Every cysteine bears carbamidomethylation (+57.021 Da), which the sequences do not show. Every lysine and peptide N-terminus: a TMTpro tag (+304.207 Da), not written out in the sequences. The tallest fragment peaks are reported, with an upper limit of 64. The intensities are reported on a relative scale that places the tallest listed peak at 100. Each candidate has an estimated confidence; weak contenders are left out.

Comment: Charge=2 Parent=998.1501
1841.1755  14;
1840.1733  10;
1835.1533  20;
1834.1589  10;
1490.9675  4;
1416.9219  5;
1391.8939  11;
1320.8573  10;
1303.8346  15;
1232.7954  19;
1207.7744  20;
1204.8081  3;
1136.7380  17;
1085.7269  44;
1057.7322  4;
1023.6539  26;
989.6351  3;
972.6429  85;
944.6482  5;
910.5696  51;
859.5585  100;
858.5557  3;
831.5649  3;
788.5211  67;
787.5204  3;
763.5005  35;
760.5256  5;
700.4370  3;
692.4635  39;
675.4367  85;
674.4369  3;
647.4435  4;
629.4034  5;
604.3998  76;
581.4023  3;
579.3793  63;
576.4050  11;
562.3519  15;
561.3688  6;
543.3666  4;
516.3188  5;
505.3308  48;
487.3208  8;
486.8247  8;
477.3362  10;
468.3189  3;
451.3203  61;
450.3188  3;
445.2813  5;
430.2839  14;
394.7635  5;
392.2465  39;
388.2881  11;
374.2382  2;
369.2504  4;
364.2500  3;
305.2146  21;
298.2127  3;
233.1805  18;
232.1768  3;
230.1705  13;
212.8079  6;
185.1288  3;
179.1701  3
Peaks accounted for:
- 859.5585: b6
- 675.4367: b4
- 972.6429: b7
- 604.3998: b3
- 788.5211: b5
- 579.3793: y2
- 451.3203: y1
- 910.5696: y5
- 505.3308: b2
- 1085.7269: b8
- 692.4635: y3
- 392.2465: b1
- 763.5005: y4
- 1023.6539: y6
- 305.2146: tag ion
- 1207.7744: y8
- 1232.7954: b9
- 1136.7380: y7
- 1303.8346: b10
- 562.3519: y2-NH3
- 1391.8939: y10
- 576.4050: a3
- 477.3362: a2
- 1320.8573: y9
- 487.3208: b2-H2O
- 561.3688: y2-H2O
- 445.2813: internal ALIF
- 1416.9219: b11
- 944.6482: a7
- 760.5256: a5
- 647.4435: a4
- 1057.7322: a8
- 369.2504: internal ALAL
- 1490.9675: y11
- 364.2500: a1
- 298.2127: internal LAL
- 831.5649: a6
- 1204.8081: a9
- 185.1288: internal AL
- 989.6351: parent-NH3++
Sequences that fit:
* SLVALALIFAIQK, probability 99%
Modified residues: only the fixed ones
Elemental formula: C83[13C]14H165N17[15N]4O22
Monoisotopic mass: 1994.2789 Da
Precursor error: +3.4 ppm
Intensity explained: 86%
Species: Homo sapiens
Observed mass: 1994.286 Da
Residues the ladder does not order: none

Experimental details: Species sampled: Homo sapiens. Thermal proteome profiling of 20 childhood B cell precursor acute lymphoblastic leukemia cell lines was used to detect functional proteoform groups from peptide melting curves and to link proteoform thermal stability to drug sensitivity. Each TMTpro 16-plex set combines eight heating temperatures (41–63 °C) of two cell lines and was deeply fractionated by HiRIEF before LC-MS/MS. Recorded for this sample: material: cells; health: childhood B cell precursor acute lymphoblastic leukemia; extract: soluble protein after heat treatment; fraction: 56. The sample was digested using trypsin. How were the spectra acquired? On Q Exactive HF, using HCD.